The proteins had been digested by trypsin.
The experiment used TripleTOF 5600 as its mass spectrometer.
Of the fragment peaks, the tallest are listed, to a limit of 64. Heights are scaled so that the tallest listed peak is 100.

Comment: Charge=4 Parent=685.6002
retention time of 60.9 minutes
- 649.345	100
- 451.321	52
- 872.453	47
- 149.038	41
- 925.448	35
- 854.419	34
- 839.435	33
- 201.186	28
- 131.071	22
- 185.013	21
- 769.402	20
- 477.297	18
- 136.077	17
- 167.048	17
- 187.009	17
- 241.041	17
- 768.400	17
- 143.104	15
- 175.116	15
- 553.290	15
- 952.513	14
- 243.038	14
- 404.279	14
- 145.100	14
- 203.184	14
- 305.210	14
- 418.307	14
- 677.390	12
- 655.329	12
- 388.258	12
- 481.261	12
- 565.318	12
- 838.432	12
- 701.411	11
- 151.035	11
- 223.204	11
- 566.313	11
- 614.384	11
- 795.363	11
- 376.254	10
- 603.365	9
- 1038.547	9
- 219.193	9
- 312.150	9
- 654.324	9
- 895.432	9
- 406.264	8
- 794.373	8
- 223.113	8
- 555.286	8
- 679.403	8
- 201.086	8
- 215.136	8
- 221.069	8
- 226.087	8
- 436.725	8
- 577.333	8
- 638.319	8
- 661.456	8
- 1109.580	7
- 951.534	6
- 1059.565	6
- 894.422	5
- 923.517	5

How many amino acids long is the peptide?
Number of residues: 19.

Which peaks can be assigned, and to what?
  136.08 Imm-Y
  406.26 b1
  451.32 y1
  477.30 b2
  614.38 y2
  701.41 y3
  854.42 b5
  925.45 b6
  1038.55 b7
  1109.58 b8

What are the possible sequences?
1. [iTRAQ8plex]-TAFDDAIAELDTLNEDSYK[iTRAQ8plex] (firm)

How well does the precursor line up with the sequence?
Against the calculated m/z of 685.6010, the error is -1.1 ppm.